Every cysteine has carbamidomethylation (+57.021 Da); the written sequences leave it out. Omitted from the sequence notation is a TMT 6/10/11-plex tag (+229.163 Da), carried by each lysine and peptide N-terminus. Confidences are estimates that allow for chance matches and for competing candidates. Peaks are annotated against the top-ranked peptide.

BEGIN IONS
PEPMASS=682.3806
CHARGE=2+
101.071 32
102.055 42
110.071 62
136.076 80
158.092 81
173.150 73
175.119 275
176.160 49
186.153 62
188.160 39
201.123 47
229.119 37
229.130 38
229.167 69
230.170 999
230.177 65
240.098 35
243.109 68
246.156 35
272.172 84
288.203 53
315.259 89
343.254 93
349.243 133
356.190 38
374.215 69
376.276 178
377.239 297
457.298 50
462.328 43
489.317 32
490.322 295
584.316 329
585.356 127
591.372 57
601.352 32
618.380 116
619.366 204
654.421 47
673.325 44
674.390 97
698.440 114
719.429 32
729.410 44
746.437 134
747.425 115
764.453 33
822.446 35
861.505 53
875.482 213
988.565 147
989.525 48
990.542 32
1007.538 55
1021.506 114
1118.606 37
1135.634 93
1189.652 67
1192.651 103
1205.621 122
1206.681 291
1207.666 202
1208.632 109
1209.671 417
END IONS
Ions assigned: 230.170 cleaved tag, 175.119 y1, 585.356 b3, 698.440 b4, 1021.506 y8, 343.254 b1, 315.259 a1, 158.092 y1-NH3, 136.076 Y immonium, 374.215 y3, 1189.652 b8, 861.505 b5, 457.298 b2, 102.055 E immonium, 229.130 y2-NH3, 1118.606 b7, 246.156 y2, 990.542 b6, 101.071 Q immonium
Sequence: INQLYEQAR [secure]
Formula: C57[13C]4H99N16[15N]O18 | Calculated monoisotopic mass: 1362.7459 Da | Precursor error: +0.6 ppm | Backbone bonds with an ion: 8 of 8 | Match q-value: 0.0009 | Source protein: Fermitin family homolog 1 (FERMT1, Q9BQL6) | Location: 289-297 | Precursor neutral mass: 1362.747 Da | Order not fixed by the main ion series: none

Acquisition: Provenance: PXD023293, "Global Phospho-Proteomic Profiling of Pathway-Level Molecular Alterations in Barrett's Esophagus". Organism of origin: Homo sapiens. The sample: material: esophageal biopsy; multiplexed: Barrett's esophagus, paired adjacent normal and non-Barrett's control biopsies. For digestion, trypsin was used. The instrument was Q Exactive HF-X. Charge deconvolution was applied to those fragments whose charge was readable.